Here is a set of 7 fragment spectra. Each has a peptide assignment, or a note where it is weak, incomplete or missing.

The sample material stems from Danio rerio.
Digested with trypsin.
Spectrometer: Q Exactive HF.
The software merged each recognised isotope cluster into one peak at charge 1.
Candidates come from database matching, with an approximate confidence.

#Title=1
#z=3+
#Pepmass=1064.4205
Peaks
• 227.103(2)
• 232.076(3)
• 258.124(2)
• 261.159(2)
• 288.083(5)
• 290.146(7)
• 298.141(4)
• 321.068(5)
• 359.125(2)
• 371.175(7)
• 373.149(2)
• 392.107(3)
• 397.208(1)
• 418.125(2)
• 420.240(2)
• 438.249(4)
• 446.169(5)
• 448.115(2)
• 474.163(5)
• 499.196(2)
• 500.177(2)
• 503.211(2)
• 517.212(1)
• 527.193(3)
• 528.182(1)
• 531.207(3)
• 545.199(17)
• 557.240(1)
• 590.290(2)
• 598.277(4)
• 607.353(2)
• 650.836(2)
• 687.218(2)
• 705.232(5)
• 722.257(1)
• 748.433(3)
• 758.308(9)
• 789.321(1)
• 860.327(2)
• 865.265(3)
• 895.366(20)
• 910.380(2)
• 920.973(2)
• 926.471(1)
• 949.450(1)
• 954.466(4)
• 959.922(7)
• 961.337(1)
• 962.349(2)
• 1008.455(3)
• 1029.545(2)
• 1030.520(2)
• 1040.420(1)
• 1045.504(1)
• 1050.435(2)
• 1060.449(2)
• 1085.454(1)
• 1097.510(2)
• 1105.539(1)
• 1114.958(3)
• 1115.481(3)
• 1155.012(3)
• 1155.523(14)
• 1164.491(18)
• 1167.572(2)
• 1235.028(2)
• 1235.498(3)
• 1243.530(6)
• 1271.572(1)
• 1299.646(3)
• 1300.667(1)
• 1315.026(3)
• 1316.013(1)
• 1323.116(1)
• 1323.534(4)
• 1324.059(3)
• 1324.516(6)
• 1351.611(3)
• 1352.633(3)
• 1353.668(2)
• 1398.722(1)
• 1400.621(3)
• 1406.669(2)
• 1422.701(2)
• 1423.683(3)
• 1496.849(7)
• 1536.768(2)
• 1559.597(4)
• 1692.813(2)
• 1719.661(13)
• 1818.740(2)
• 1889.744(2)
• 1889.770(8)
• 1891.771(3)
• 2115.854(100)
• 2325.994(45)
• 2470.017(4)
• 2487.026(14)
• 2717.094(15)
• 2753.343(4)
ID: DGDWAC[+57.0215]C[+57.0215]PLPEAVC[+57.0215]C[+57.0215]EDFIHC[+57.0215]C[+57.0215]PHGK as its M+1 isotope, 99%
Formula: C132H192N38O43S6; Share of listed intensity explained: 65%; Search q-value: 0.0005; Observed mass: 3190.240 Da (M+1 peak)
Fragment assignments: y17 at 2115.854; y19 at 2325.994; y7 at 895.366; b5 at 545.199; y22 at 2717.094; y9 at 1155.523; y13 at 1719.661; y6 at 758.308; int C[+57.0215]PL at 371.175; y20(2+) at 1243.530; int C[+57.0215]C[+57.0215] at 321.068; b3 at 288.083; b4 at 474.163; a4 at 446.169; b6 at 705.232; y4 at 438.249; int PEA at 298.141; y21(2+) at 1323.534; y5 at 598.277; y21-NH3(2+) at 1315.026; y8 at 1008.455; b7 at 865.265; int C[+57.0215]C[+57.0215]PL at 531.207; y18(2+) at 1114.958; int AC[+57.0215] at 232.076; int AC[+57.0215]C[+57.0215] at 392.107; b5-H2O at 527.193; y15 at 1889.744; y14 at 1818.740; int WA at 258.124; y13(2+) at 860.327; int FI at 261.159; b6-H2O at 687.218; int C[+57.0215]C[+57.0215]P at 418.125; int PE at 227.103; int DWA at 373.149; int PEAV at 397.208; int PEAVC[+57.0215] at 557.240

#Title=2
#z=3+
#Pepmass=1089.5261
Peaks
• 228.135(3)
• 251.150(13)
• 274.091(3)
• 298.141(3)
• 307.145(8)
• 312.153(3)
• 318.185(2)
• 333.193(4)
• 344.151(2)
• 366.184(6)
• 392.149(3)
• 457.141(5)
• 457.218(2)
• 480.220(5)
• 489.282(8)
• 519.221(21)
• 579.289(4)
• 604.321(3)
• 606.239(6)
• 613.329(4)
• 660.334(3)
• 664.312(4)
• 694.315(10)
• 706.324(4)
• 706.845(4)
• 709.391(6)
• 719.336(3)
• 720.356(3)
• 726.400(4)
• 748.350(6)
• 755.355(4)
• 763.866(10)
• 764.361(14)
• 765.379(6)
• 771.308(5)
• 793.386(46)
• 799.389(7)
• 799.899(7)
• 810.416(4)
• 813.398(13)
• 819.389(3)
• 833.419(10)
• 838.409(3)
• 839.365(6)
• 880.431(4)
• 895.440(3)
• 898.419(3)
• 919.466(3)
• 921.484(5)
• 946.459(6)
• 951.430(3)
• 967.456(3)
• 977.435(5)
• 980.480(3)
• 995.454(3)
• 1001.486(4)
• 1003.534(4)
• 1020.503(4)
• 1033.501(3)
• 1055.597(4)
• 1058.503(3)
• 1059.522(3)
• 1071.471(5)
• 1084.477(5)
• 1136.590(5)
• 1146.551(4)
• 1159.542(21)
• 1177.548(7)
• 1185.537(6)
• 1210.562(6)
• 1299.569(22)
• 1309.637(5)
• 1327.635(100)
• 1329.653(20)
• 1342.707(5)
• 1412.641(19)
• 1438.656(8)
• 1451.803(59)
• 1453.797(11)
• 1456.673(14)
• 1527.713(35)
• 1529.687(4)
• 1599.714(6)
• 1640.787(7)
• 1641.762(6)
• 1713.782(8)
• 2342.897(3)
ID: HLNDDVVKVDFEDVIAEPAGTYSFDGVWK as its M+1 isotope, 98%
Formula: C149H217N35O48; Share of listed intensity explained: 46%; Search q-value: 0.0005; Observed mass: 3265.556 Da (M+1 peak)
Fragment assignments: y12 at 1327.635; b7 at 793.386; y14 at 1527.713; y10 at 1159.542; y13 at 1456.673; y14(2+) at 764.361; b2 at 251.150; b14(2+) at 813.398; b13(2+) at 763.866; b6 at 694.315; y13-H2O at 1438.656; y4 at 489.282; y15 at 1640.787; y12-H2O at 1309.637; b4 at 480.220; b8 at 921.484; y12(2+) at 664.312; y2 at 333.193; y8 at 1001.486; b13-NH3(2+) at 755.355; b9-NH3 at 1003.534; y7 at 838.409; int AEP at 298.141; int DFE at 392.149; int LN at 228.135

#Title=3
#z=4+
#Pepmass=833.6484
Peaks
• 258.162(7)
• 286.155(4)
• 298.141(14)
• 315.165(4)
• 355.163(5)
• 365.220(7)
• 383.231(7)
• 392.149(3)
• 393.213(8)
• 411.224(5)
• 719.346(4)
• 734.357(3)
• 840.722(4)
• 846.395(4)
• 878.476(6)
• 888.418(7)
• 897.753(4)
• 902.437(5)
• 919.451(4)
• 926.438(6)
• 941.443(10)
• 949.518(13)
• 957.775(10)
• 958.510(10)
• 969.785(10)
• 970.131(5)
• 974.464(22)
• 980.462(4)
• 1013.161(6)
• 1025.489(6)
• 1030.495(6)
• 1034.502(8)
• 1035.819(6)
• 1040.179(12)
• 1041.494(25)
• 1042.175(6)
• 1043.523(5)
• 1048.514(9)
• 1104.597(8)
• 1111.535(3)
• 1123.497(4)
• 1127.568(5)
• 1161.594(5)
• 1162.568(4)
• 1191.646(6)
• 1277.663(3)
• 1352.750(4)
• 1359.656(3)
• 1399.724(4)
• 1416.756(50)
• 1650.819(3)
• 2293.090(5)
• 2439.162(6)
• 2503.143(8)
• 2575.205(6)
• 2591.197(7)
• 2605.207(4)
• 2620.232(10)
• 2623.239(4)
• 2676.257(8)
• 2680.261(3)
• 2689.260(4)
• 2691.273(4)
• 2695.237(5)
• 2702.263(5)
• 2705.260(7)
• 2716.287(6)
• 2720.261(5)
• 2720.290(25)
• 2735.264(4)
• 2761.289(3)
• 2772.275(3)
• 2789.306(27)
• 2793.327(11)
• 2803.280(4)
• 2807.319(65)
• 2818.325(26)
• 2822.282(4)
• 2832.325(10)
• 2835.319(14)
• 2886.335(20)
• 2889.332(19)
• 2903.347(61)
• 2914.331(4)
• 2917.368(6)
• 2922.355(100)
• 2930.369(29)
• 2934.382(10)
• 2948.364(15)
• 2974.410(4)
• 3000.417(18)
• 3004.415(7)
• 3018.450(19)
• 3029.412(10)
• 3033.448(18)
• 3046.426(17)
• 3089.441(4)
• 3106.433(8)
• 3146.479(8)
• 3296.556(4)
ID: GEPGGGYYEPHYGGVQGPPGRPGPPGPRGESIR, 35%
Observed mass: 3330.564 Da
Fragment assignments: y28 at 2934.382; y11-H2O at 1104.597; y28-NH3 at 2917.368; y29-NH3 at 2974.410

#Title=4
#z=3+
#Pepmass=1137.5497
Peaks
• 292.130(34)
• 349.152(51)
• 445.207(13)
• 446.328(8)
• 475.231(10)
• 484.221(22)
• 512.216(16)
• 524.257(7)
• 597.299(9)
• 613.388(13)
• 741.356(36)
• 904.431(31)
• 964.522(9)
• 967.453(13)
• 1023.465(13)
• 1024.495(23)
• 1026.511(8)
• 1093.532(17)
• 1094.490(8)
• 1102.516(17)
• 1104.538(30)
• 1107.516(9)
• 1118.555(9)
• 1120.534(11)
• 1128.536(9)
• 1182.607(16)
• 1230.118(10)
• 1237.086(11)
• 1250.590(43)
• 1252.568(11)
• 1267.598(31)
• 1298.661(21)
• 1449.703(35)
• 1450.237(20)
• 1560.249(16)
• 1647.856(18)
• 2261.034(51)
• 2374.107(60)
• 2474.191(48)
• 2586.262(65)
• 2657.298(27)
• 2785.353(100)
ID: YQGYIGAALVLGGVDC[+57.0215]TGPHLYSIYPHGSTDK as its M+1 isotope, 90%
Formula: C154H229N39O47S; Share of listed intensity explained: 65%; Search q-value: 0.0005; Observed mass: 3409.627 Da (M+1 peak)
Fragment assignments: y27 at 2785.353; y24 at 2586.262; y22 at 2374.107; y21 at 2261.034; b3 at 349.152; y11-NH3 at 1250.590; y7 at 741.356; y28(2+) at 1449.703; b2 at 292.130; y8 at 904.431; y11 at 1267.598; y10 at 1104.538; y25 at 2657.298; a4 at 484.221; y20(2+) at 1102.516; b4 at 512.216; y23(2+) at 1237.086

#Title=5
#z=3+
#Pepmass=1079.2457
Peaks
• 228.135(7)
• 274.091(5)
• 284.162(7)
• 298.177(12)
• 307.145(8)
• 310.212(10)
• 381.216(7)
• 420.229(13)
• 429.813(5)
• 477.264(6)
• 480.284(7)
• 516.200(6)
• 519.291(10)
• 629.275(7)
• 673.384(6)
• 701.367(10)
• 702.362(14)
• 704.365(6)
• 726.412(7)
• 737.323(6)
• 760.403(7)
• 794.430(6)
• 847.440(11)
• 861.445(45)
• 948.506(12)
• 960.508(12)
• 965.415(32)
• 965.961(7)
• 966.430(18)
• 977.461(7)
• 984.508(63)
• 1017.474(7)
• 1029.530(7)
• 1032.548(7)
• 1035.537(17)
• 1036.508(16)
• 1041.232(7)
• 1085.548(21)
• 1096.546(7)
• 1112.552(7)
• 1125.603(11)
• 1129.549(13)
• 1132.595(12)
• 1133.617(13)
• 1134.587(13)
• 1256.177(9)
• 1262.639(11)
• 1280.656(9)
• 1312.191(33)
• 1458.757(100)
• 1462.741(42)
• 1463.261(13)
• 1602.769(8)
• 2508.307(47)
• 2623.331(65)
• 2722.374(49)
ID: not identified
Observed mass: 3234.715 Da

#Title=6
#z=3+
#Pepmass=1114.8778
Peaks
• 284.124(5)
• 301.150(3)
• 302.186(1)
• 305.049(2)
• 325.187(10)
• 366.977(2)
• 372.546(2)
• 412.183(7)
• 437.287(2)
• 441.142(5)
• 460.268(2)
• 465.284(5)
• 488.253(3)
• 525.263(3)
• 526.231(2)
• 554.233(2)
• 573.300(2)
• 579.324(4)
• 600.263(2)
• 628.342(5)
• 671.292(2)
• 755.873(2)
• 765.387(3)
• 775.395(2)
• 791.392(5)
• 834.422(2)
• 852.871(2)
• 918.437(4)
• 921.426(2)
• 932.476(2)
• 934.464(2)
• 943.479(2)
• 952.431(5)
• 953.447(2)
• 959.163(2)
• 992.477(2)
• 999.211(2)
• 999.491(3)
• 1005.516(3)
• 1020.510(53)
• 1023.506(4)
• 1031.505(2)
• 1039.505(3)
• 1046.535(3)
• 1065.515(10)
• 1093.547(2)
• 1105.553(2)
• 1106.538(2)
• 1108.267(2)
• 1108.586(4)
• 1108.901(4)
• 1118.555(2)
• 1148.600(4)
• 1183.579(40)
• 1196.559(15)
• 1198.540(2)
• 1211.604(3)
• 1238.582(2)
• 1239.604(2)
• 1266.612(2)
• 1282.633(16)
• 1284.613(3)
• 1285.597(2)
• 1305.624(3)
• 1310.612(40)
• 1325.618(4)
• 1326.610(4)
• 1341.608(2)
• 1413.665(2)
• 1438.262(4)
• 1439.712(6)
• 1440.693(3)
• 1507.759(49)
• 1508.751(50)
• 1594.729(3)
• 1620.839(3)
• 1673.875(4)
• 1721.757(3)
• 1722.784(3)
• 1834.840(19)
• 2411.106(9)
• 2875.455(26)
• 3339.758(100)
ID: GVAEETVHELMNPDAQLPQVYPSAADLYQR as its M+1 isotope, 90%
Formula: C146H225N39O49S; Share of listed intensity explained: 53%; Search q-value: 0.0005; Observed mass: 3341.612 Da (M+1 peak)
Fragment assignments: y9 at 1020.510; y13 iso1 at 1508.751; y13 at 1507.759; b12 at 1310.612; y10 at 1183.579; b17 at 1834.840; y11 at 1282.633; b11 at 1196.559; b10 at 1065.515; int PQV at 325.187; int PDAQ at 412.183; int PDA at 284.124; b9 at 952.431; y4 at 579.324; int PQVY at 488.253; y6 at 765.387; b16 at 1721.757; int PDAQL at 525.263; y14 at 1620.839; b16-NH3(2+) at 852.871

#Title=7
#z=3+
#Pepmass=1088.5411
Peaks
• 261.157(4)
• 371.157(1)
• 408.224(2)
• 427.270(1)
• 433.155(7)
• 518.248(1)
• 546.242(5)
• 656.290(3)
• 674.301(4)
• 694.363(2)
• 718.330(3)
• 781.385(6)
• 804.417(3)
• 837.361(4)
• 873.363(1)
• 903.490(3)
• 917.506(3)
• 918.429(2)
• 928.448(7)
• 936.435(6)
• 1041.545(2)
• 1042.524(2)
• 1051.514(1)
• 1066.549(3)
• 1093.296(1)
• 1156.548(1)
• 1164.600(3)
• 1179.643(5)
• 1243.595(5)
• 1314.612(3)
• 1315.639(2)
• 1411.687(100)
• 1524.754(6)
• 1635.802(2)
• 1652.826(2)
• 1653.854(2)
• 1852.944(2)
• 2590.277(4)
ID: TDTDLQYVYDVLK[+57.0215]QIPASDLFSSQAFGGK, 50%; or TDTDLQYVYD[+57.0215]VLKQIPASDLFSSQAFGGK, 20%
Localization is not certain.
Observed mass: 3262.601 Da
Fragment assignments (top candidate): y14 at 1411.687; y9 at 928.448; b4 at 433.155; y15 at 1524.754; y8 at 781.385; b8 at 936.435; y12 at 1243.595; b5 at 546.242; y23 at 2590.277; b7 at 837.361; y3 at 261.157; b6 at 674.301; y13 at 1314.612; b6-H2O at 656.290; y21(2+) at 1164.600; b15 at 1852.944; b8-H2O at 918.429; y4 at 408.224; y10 at 1041.545; y16-NH3 at 1635.802; y7 at 694.363; y16 at 1652.826; y11 at 1156.548; a5 at 518.248; int PASD at 371.157